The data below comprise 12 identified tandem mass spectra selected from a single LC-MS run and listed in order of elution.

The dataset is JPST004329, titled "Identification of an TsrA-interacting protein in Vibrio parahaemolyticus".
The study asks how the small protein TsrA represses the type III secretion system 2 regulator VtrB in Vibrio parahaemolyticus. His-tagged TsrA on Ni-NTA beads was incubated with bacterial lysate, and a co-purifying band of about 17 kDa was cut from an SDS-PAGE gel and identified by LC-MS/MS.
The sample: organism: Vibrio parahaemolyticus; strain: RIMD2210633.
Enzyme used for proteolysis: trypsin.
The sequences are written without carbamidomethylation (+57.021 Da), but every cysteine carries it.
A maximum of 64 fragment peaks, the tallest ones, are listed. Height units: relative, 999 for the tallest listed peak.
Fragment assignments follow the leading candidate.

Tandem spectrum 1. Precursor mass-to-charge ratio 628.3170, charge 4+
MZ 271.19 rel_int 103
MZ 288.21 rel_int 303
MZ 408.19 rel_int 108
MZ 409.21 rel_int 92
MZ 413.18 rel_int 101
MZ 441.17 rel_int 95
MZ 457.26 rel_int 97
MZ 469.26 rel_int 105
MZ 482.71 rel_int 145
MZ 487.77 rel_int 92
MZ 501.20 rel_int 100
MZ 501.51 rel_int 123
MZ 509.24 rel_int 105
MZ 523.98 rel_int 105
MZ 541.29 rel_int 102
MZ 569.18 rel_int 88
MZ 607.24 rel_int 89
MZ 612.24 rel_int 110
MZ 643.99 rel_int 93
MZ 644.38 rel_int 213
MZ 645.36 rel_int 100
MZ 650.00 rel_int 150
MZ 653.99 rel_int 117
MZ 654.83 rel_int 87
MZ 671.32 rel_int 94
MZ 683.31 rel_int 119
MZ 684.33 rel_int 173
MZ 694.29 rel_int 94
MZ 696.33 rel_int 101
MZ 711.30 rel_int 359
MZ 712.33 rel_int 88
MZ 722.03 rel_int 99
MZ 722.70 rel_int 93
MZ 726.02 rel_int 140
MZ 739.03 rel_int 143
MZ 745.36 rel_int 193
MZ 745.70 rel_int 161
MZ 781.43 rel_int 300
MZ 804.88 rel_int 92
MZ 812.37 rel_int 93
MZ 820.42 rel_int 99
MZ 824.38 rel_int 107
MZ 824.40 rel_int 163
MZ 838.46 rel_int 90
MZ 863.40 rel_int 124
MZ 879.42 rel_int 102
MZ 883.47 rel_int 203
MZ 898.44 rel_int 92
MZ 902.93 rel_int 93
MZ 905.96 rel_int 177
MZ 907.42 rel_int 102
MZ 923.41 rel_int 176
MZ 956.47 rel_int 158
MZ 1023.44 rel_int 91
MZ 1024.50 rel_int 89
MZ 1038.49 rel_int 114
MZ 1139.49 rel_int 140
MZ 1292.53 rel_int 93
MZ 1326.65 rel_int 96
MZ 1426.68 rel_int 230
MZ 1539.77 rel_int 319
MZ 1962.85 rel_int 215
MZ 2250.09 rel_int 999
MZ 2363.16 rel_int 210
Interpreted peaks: [(644.38, "y5"), (781.43, "y6 +H"), (541.29, "y9^2+ +AQT"), (1426.68, "y12 +TDE"), (1539.77, "y13 +I"), (1024.50, "y18^2+"), (2250.09, "y20 +SD"), (2363.16, "y21 +I"), (408.19, "b7^2+"), (683.31, "b6-H2O")]
Proposed peptides:
1. FISDTHNGVITDEAQTHQLDIR | fairly confident

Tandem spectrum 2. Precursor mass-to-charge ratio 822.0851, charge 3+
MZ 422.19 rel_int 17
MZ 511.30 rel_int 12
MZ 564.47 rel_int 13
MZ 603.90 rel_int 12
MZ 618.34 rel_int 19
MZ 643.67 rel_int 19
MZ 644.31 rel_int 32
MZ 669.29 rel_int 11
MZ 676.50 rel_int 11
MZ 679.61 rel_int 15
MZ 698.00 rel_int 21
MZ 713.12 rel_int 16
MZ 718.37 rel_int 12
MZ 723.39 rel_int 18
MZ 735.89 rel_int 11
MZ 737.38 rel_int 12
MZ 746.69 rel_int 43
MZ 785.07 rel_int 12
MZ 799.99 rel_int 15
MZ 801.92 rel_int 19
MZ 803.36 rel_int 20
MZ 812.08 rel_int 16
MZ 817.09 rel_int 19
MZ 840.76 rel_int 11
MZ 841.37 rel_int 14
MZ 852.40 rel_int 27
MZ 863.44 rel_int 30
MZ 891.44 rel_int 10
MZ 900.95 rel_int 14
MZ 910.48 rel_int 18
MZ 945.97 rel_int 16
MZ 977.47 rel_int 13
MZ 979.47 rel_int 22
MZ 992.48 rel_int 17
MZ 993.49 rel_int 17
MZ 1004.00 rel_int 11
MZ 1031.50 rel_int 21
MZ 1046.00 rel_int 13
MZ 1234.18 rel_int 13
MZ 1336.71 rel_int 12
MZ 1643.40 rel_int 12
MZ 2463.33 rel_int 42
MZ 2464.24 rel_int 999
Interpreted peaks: [(863.44, "y8"), (992.48, "y9 +E"), (644.31, "y12^2+ +SAH"), (852.40, "y16^2+"), (977.47, "y18^2+ +HI"), (1046.00, "y19^2+ +H"), (746.69, "y20^3+ +F"), (511.30, "b4"), (910.48, "b16^2+"), (945.97, "b17^2+ +A"), (1031.50, "b19^2+ +NG"), (2464.24, "p"), (993.49, "y9 isotope")]
Proposed peptides:
1. LLFHHIVTSESAHEFAANGIDR | fairly confident

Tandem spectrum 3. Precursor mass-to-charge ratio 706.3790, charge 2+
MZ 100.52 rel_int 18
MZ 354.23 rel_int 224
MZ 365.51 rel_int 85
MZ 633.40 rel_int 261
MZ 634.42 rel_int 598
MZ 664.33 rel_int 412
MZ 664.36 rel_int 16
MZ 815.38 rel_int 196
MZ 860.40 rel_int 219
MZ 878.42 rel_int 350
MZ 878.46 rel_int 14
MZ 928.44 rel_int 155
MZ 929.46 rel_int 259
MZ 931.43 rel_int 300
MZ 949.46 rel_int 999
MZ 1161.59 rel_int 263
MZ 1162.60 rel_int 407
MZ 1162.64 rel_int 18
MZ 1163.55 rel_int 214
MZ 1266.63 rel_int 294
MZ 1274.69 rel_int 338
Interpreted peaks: [(664.33, "y6"), (878.42, "y8 +VD"), (949.46, "y9 +A"), (1161.59, "y11 +LV"), (1274.69, "y12 +I"), (633.40, "b6"), (860.40, "y8-H2O"), (931.43, "y9-H2O")]
Proposed peptides:
1. HILVAVDLSDDSK | fairly confident

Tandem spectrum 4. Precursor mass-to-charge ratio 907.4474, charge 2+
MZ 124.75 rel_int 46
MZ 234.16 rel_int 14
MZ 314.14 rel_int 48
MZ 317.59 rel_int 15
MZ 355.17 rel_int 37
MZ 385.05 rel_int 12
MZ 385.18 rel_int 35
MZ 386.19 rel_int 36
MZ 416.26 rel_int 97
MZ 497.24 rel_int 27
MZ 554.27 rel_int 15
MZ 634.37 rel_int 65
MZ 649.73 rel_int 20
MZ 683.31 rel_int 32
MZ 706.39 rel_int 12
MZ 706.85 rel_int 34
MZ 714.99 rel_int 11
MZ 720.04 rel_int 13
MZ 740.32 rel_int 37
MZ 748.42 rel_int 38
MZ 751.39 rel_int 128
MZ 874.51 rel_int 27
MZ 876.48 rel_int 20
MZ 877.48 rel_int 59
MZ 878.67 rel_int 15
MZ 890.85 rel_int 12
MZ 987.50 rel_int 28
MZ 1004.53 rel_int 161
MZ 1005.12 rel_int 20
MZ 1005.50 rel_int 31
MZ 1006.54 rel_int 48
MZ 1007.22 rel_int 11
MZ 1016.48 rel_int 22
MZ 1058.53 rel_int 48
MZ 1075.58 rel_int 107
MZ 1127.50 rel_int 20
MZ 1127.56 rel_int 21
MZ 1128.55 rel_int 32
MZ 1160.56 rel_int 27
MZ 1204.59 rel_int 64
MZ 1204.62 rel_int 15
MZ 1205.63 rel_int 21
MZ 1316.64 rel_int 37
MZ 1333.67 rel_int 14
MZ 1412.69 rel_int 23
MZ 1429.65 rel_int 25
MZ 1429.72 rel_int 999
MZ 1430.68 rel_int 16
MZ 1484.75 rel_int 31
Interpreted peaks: [(416.26, "y3 +IQR"), (634.37, "y5 +FA"), (748.42, "y6 +N"), (876.48, "y7 +Q"), (1004.53, "y8 +Q"), (1075.58, "y9 +A"), (1204.62, "y10 +E"), (1429.72, "y12 +PQ"), (987.50, "y8-NH3"), (1058.53, "y9-NH3"), (1412.69, "y12-NH3"), (706.85, "y12-NH3^2+"), (1205.63, "y10 isotope")]
Proposed peptides:
1. (ac)-AEAAPQEAQQNFAIQR | confident

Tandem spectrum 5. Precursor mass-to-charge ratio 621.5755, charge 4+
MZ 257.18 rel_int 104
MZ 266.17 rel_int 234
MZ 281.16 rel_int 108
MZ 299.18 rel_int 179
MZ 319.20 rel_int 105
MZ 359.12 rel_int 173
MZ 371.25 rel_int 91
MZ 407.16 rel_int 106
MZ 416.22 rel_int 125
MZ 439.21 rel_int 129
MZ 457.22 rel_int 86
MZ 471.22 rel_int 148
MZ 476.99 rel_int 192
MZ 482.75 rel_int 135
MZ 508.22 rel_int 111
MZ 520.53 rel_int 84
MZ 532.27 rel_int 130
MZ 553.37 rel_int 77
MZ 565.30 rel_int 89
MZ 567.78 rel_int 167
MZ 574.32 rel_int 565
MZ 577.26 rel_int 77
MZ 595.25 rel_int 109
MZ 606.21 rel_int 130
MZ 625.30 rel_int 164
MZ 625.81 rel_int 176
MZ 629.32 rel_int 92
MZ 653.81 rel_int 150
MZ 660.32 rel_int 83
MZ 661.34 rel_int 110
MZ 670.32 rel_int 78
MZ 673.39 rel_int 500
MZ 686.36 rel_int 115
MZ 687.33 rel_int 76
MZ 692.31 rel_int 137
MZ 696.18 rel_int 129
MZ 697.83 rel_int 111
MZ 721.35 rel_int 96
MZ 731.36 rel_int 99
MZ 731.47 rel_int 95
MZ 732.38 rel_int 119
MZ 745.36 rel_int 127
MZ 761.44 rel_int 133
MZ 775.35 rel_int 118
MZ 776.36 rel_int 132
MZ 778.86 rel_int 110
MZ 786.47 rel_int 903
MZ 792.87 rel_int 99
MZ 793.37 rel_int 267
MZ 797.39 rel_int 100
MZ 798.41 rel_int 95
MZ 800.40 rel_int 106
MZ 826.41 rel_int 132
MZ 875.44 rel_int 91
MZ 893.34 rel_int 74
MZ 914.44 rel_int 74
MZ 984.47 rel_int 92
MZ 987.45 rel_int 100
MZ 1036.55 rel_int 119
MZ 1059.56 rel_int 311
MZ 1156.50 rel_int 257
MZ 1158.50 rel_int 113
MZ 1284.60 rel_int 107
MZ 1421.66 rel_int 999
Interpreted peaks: [(574.32, "y5"), (673.39, "y6 +V"), (786.47, "y7 +I"), (532.27, "b9^2+"), (625.30, "b11^2+ +DA"), (653.81, "b12^2+ +G"), (1421.66, "b13 +D"), (792.87, "b14^2+ +Y"), (625.81, "b11^2+ isotope")]
Proposed peptides:
1. HKAEYTPHVDAGDYIIVINAEK | fairly confident

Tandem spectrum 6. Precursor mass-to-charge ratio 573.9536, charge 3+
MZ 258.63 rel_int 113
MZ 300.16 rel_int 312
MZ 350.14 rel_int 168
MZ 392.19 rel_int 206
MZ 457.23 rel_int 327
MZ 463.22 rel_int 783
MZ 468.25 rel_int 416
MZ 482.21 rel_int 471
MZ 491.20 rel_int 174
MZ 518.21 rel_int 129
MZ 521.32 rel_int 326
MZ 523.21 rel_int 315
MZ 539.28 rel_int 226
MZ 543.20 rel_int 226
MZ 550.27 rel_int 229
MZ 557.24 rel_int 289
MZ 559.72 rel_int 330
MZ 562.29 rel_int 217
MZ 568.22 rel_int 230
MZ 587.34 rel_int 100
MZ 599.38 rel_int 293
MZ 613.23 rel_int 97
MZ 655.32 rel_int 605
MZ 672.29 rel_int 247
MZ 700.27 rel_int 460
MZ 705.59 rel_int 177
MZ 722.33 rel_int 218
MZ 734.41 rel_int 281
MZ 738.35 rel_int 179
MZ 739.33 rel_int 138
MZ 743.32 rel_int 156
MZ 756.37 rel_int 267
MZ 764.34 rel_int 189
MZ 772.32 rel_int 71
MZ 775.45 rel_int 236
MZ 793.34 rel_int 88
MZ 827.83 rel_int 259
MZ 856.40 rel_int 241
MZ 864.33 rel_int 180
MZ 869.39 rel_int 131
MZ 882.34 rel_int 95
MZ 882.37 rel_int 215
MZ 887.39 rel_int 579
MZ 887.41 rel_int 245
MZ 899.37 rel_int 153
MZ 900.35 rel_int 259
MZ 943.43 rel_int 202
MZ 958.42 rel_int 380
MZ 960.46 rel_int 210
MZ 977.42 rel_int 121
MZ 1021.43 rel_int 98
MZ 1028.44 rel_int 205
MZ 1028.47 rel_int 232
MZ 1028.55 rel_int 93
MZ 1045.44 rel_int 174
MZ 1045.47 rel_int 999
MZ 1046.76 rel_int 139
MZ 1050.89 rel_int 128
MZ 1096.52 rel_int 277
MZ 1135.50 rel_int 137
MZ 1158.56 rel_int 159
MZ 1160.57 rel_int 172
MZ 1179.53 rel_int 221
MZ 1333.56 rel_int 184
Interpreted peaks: [(655.32, "y6"), (756.37, "y7 +T"), (887.41, "y8 +M"), (1045.47, "y10 +SA"), (1158.56, "y11 +I"), (562.29, "b5"), (738.35, "y7-H2O"), (739.33, "y7-NH3"), (869.39, "y8-H2O"), (1028.44, "y10-NH3")]
Proposed peptides:
1. VIADYISAMTDGHAQK | fairly confident

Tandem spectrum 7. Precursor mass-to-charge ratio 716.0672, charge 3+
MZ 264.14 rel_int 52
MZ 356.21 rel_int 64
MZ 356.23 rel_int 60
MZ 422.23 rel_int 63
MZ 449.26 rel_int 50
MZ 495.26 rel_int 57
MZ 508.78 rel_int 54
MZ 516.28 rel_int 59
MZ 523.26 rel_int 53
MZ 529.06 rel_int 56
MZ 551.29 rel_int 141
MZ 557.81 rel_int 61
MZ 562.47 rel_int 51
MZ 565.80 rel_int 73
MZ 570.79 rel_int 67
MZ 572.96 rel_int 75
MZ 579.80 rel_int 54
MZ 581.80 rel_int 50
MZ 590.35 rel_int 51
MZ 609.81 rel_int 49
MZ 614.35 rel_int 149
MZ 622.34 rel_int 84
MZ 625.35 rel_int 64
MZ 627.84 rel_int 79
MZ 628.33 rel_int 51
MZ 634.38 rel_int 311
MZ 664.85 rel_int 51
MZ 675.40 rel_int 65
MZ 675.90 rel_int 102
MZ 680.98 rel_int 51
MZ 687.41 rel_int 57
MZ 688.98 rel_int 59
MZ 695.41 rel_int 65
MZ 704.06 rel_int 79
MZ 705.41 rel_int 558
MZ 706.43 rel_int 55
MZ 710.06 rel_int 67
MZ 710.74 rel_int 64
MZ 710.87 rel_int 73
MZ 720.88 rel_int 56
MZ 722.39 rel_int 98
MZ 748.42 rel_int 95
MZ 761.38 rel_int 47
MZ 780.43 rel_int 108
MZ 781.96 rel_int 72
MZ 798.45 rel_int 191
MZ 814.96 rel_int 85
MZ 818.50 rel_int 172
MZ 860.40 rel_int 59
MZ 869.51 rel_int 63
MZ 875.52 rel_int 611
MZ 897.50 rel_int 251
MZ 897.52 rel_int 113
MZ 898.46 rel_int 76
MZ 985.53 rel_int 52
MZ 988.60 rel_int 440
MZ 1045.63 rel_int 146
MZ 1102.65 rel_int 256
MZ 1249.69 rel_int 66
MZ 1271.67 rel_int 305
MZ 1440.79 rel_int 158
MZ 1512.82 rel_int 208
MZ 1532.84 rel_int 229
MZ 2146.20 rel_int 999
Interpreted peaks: [(422.23, "y4"), (634.38, "y6 +IV"), (705.41, "y7 +A"), (818.50, "y8 +I"), (875.52, "y9 +G"), (988.60, "y10 +L"), (1045.63, "y11 +G"), (1102.65, "y12 +G"), (1249.69, "y13 +M(ox)"), (625.35, "y13^2+"), (1532.84, "y16 +PSV"), (614.35, "b5"), (798.45, "b7 +PS"), (897.50, "b8 +V"), (449.26, "b8^2+"), (551.29, "b10^2+ +M(ox)G"), (579.80, "b11^2+ +G"), (1271.67, "b12 +L"), (664.85, "b13^2+ +G"), (1512.82, "b15 +IA"), (687.41, "y7-H2O"), (814.96, "y17-NH3^2+"), (780.43, "b7-H2O"), (570.79, "b11-H2O^2+"), (869.51, "a8"), (710.06, "p-H2O^3+"), (2146.20, "p")]
Proposed peptides:
1. KKDELPSVM(ox)GGLGIAIVSTSK | confident

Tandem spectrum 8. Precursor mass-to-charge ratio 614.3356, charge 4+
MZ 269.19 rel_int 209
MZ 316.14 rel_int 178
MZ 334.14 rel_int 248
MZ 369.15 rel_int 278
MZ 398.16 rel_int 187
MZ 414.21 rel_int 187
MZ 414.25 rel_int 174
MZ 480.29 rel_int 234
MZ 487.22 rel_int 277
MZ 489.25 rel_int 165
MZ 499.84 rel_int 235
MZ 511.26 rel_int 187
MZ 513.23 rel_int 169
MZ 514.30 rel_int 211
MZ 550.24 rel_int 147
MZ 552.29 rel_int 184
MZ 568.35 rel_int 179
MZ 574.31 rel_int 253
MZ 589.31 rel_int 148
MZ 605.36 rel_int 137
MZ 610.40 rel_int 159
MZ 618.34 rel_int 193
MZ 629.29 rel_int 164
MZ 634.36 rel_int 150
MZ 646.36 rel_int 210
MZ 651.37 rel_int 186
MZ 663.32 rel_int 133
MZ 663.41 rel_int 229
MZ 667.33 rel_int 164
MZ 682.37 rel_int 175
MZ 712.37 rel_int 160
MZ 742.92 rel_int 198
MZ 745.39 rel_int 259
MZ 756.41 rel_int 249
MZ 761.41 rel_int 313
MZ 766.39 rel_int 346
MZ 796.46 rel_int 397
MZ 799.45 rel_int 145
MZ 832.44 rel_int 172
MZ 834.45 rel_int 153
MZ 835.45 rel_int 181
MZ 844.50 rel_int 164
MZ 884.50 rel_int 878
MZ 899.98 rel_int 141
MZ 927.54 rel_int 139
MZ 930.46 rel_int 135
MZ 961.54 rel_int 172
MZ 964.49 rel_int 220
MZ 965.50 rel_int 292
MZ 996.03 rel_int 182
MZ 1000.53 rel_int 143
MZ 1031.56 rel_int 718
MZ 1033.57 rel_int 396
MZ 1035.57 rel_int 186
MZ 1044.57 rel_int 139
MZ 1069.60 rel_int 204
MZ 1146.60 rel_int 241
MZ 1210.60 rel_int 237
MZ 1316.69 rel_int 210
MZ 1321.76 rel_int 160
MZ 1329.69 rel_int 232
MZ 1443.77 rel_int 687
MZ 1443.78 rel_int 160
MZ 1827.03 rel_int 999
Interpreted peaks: [(480.29, "y4"), (884.50, "y8"), (1146.60, "y10 +DF"), (1443.77, "y13 +PSI"), (1827.03, "y17"), (1329.69, "y12-NH3")]
Proposed peptides:
1. LTSYYAALKPSIDFGPLHVYAK | fairly confident

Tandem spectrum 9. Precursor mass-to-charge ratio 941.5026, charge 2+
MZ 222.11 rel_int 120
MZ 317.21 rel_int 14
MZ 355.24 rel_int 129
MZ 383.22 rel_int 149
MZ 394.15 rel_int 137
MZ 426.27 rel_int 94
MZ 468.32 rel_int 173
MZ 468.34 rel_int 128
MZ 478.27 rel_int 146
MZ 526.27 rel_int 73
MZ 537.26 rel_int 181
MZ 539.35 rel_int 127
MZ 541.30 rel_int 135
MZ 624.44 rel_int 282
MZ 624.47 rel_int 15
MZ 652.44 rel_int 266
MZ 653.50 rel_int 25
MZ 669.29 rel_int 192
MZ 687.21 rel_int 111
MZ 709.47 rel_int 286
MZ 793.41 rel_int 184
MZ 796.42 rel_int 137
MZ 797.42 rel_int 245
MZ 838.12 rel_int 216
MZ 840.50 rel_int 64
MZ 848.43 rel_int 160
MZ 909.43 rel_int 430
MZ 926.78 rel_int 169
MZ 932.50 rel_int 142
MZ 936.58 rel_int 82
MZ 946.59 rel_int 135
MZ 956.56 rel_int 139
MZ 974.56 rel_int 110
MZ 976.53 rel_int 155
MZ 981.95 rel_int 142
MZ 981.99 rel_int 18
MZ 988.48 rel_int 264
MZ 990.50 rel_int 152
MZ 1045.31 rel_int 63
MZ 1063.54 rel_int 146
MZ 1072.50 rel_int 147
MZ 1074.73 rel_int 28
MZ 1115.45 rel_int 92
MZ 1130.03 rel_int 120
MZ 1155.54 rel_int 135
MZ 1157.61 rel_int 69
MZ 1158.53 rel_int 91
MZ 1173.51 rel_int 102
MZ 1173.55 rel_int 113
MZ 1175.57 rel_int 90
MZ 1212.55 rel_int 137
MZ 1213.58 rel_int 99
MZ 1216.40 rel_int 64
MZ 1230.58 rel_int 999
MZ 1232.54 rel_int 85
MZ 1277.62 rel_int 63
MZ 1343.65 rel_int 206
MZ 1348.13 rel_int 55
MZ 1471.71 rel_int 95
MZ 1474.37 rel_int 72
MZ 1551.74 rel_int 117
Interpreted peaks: [(909.43, "y8"), (1072.50, "y9 +Y"), (1173.55, "y10 +T"), (1230.58, "y11 +G"), (1343.65, "y12 +L"), (1471.71, "y13 +Q"), (539.35, "b5"), (652.44, "b6 +L"), (709.47, "b7 +G"), (1155.54, "y10-H2O"), (1212.55, "y11-H2O"), (956.56, "b9-NH3"), (624.44, "a6"), (932.50, "p-H2O^2+")]
Proposed peptides:
1. LAIIQLGTYDGTIYNAR | fairly confident

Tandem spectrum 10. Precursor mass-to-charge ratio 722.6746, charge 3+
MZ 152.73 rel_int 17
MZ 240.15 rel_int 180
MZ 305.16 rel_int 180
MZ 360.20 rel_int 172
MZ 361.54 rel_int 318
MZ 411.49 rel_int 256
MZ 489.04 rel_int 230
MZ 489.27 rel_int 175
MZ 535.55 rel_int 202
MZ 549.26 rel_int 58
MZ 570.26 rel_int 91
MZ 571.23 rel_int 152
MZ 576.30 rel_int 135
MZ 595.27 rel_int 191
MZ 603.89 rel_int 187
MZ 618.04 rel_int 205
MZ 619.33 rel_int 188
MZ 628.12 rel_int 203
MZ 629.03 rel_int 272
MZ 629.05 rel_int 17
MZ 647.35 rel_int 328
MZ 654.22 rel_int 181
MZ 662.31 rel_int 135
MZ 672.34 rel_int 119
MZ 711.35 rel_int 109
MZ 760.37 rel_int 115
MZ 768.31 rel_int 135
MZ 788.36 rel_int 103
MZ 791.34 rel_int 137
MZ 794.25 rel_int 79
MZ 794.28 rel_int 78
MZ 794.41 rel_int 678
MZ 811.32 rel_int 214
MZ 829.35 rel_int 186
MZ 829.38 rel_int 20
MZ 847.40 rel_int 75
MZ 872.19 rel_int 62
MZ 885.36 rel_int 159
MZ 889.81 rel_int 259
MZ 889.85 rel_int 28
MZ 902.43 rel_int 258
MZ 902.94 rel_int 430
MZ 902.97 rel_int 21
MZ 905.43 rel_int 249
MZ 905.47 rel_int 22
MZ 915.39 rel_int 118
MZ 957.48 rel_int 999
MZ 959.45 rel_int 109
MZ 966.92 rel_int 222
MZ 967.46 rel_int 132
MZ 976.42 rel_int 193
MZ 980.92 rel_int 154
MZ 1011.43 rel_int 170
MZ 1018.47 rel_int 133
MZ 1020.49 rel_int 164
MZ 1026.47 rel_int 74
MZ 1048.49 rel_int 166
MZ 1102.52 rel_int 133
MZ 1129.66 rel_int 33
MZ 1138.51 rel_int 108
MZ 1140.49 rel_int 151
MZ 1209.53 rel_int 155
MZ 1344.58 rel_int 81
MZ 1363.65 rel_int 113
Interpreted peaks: [(489.27, "y5"), (576.30, "y6 +S"), (647.35, "y7 +A"), (794.41, "y8 +F"), (957.48, "y9 +Y"), (902.43, "y16^2+"), (1102.52, "y10-H2O"), (915.39, "b9-H2O"), (902.94, "y16^2+ isotope")]
Proposed peptides:
1. SFGAPTENELYYFASVDGAK | fairly confident

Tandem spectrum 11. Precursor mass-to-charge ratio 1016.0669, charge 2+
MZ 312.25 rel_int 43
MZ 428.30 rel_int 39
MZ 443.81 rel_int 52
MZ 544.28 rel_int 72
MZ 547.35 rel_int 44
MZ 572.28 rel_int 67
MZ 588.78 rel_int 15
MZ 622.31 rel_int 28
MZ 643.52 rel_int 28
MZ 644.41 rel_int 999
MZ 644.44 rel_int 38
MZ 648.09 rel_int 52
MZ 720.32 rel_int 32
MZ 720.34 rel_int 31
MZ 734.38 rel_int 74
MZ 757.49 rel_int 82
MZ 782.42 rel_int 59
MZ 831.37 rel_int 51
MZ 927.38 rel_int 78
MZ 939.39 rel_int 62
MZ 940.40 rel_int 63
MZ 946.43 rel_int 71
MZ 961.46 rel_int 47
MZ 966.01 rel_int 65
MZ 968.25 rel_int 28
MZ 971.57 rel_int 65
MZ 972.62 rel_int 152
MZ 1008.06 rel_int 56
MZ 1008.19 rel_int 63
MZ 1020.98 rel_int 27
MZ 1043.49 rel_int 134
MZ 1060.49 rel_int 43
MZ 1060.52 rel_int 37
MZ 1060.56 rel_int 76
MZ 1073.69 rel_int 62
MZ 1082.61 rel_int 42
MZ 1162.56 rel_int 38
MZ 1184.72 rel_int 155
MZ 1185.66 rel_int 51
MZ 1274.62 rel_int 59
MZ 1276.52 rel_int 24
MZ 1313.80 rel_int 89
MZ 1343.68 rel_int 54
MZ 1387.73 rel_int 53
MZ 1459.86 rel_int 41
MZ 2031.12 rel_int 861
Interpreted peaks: [(547.35, "y5"), (644.41, "y6 +P"), (757.49, "y7 +I"), (1184.72, "y11"), (1459.86, "y13 +FQ"), (572.28, "b5"), (961.46, "b8 +FQN"), (1060.52, "b9 +V"), (1274.62, "b11 +TL"), (1387.73, "b12 +I"), (1043.49, "b9-NH3"), (544.28, "a5"), (2031.12, "p")]
Proposed peptides:
1. LSQNEFQNVTLIPVSTIK | fairly confident

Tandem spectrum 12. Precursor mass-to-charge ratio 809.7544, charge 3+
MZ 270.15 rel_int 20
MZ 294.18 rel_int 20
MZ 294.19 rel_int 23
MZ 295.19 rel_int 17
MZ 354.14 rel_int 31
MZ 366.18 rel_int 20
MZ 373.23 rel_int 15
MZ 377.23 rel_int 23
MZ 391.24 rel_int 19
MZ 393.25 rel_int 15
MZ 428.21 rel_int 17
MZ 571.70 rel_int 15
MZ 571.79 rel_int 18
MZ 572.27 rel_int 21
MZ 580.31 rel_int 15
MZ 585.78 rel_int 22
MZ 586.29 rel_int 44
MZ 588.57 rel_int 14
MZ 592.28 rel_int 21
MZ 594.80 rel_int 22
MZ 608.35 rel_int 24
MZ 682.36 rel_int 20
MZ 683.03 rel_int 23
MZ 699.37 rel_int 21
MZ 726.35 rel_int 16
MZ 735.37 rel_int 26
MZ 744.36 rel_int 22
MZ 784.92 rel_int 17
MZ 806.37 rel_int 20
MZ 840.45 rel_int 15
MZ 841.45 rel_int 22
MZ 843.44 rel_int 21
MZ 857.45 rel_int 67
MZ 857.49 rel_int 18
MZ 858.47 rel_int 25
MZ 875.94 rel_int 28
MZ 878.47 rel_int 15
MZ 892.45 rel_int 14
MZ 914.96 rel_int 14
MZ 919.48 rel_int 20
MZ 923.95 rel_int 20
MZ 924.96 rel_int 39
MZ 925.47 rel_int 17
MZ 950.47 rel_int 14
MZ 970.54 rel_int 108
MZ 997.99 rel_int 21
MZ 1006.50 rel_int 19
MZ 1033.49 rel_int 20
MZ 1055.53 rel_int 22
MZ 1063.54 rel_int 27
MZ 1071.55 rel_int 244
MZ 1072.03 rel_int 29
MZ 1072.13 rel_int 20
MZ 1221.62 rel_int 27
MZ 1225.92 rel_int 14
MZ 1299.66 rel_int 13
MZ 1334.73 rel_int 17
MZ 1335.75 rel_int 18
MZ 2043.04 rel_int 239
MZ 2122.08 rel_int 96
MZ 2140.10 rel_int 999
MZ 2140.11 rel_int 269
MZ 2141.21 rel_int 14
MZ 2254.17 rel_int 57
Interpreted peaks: [(294.18, "y2 +FK"), (391.24, "y3 +P"), (744.36, "y6 +SEH"), (857.45, "y7 +L"), (970.54, "y8 +L"), (1221.62, "y10 +NH"), (1334.73, "y11 +I"), (784.92, "y13^2+ +YA"), (923.95, "y15^2+ +YD"), (2043.04, "y17 +PV"), (2140.10, "y18 +P"), (950.47, "b17^2+"), (726.35, "y6-H2O"), (914.96, "y15-H2O^2+"), (2122.08, "y18-H2O"), (354.14, "internal SEH"), (572.27, "internal PPVYD"), (1335.75, "y11 isotope")]
Proposed peptides:
1. SSIPPVYDYAINHLLSEHPFK | confident